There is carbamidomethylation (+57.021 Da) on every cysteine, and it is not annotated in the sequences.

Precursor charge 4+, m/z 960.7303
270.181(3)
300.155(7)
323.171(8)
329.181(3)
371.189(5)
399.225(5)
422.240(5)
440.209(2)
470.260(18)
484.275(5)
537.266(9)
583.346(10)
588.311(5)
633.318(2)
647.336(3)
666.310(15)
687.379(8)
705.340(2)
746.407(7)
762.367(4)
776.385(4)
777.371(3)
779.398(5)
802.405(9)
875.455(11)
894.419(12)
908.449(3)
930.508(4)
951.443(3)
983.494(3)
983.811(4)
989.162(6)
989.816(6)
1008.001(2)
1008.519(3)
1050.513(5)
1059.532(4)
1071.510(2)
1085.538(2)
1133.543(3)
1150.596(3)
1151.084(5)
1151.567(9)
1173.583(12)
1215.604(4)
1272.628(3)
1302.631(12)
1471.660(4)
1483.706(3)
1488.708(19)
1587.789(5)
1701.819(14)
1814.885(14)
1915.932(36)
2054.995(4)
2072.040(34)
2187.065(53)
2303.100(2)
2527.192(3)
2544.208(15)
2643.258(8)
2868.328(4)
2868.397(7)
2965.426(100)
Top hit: AVVEAIYEPPQVDEIDGVTLNVWENEKDVNEVAR
Estimated probability: 99%
Chemical formula: C169H263N43O59 | Theoretical neutral mass: 3838.8901 Da | Error: +0.5 ppm | Bonds covered: 25 of 33 | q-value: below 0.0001 | From protein: Nuclear protein localization protein 4 (SMACR_04337, A0A8S9A514) | Residues: 306-339 | Order not shown by the fragments: A1-V3, P10-Q11, D13-E14, N30-R34
Explained peaks: 270.18 b3; 300.16 internal VEA; 323.17 internal PPQ; 329.18 internal TLN; 399.23 b4; 422.24 internal PPQV; 470.26 b5; 537.27 internal PPQVD; 583.35 b6; 588.31 y5; 666.31 internal PPQVDE; 687.38 y6; 746.41 b7; 802.41 y7; 875.46 b8; 930.51 y8; 989.16 y26+++; 1008.00 y17++; 1059.53 y9; 1085.54 y19-NH3++; 1150.60 y20++; 1173.58 y10; 1272.63 y22++; 1302.63 y11; 1471.66 y12-NH3; 1488.71 y12; 1587.79 y13; 1701.82 y14; 1814.89 y15; 1915.93 y16; 2055.00 y18-NH3; 2072.04 y18; 2187.07 y19; 2527.19 y22-NH3; 2544.21 y22; 2643.26 y23; 2868.40 y25; 2965.43 y26

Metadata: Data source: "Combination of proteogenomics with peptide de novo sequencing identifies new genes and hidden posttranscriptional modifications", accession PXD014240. The sample was obtained from Sordaria macrospora. The proteins were cleaved with trypsin.